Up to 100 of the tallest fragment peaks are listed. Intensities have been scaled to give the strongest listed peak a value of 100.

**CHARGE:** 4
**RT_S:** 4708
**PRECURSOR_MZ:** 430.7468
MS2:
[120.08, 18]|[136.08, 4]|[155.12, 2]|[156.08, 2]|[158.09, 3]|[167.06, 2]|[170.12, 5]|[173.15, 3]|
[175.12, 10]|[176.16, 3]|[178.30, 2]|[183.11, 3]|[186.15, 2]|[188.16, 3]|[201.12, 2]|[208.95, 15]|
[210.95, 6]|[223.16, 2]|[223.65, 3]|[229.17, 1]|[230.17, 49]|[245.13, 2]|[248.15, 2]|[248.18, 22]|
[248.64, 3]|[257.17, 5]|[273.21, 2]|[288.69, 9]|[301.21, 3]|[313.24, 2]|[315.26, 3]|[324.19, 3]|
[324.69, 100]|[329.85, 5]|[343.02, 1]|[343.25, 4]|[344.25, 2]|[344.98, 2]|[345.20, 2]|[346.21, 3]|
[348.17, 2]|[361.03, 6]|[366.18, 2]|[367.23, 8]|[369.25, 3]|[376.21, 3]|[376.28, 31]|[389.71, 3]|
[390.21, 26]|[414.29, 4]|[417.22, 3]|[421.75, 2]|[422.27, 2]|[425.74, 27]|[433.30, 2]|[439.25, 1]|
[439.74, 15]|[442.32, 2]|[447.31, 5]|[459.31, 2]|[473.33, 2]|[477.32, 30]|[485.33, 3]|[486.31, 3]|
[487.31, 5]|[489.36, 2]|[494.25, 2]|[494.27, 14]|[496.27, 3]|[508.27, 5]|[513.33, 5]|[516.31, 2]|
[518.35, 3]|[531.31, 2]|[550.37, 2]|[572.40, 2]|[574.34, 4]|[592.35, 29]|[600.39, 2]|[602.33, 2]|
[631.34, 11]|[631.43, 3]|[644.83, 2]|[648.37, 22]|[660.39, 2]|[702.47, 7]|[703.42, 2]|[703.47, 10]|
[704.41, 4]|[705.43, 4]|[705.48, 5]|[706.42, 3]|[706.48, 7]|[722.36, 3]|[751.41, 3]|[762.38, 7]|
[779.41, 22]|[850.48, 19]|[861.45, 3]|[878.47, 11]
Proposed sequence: (+229.16)-RFDMVHIDTK(+229.16) (near certain)
Modified residues: a TMT 6/10/11-plex tag on the N-terminus and a TMT 6/10/11-plex tag on K10 | Bond coverage: 7 of 9 | Taxon: Mus musculus | Neutral mass: 1718.958 Da | Order not shown by the fragments: R1-D3
Peak identities:
b3 2+: 324.69
cleaved tag: 230.17
y1: 376.28
y2: 477.32
y3: 592.35
b4 2+: 390.21
b4: 779.41
b3: 648.37
a5: 850.48
imm F: 120.08
b5 2+: 439.74
b5: 878.47
b3-NH3: 631.34
b4-NH3: 762.38
b6 2+: 508.27
y4: 705.43
y3-H2O: 574.34
a4: 751.41
b5-NH3: 861.45
internal HID: 366.18
y2-H2O: 459.31
b2-NH3: 516.31
y5 2+: 421.75

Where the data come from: The sample was prepared from Mus musculus. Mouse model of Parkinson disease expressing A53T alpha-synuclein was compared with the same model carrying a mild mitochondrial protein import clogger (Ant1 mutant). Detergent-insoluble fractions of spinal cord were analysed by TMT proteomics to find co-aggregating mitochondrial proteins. Protease for the digest: trypsin. Spectra were acquired on Orbitrap Fusion Lumos.